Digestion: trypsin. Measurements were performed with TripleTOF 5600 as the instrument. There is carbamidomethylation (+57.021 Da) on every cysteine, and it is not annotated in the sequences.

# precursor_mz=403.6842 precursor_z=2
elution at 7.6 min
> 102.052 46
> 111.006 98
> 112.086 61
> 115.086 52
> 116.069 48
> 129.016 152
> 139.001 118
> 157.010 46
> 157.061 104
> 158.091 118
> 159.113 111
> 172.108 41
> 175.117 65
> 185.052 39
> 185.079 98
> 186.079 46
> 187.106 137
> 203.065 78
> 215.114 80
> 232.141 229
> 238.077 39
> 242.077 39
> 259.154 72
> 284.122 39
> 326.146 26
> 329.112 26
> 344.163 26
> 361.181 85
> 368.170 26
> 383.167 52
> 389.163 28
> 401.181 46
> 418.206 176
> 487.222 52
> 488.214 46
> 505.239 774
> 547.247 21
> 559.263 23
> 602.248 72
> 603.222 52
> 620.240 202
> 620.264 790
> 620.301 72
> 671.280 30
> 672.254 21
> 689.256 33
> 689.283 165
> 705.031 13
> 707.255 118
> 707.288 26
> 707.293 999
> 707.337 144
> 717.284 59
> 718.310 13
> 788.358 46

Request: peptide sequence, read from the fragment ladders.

Precursor: m/z 403.6842; charge: 2+; neutral mass: 805.354 Da.

Series: y; read from: C-terminus; start: water plus a proton (19.018):
y1 175.117: +156.099 = R
y2 232.141: +57.024 = G
y3 361.181: +129.040 = E
y4 418.206: +57.025 = G
y5 505.239: +87.033 = S
y6 620.264: +115.025 = D
y7 707.293: +87.029 = S
From the final y ion to the full peptide (MH+): 99.07 = V

b ladder, starting at 1.007 for a proton, read from the N-terminus:
b ion 187.106: +186.099 = maybe W, or S + V; order not shown
b ion 389.163: +202.057 = maybe D + S; order not shown

Peptide match VSDSGEGR; calc. mass 805.357 Da.

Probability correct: 99%
Peak labels:
- 112.086: immonium R-NH3
- 158.091: y1-NH3+
- 159.113: a2+
- 175.117: y1+
- 187.106: b2+
- 203.065: int. SD
- 215.114: y2-NH3+
- 232.141: y2+
- 284.122: b3-H2O+
- 344.163: y3-NH3+
- 361.181: y3+
- 389.163: b4+
- 401.181: y4-NH3+
- 418.206: y4+
- 487.222: y5-H2O+
- 488.214: y5-NH3+
- 505.239: y5+
- 602.248: y6-H2O+
- 620.264: y6+
- 689.283: y7-H2O+
- 707.293: y7+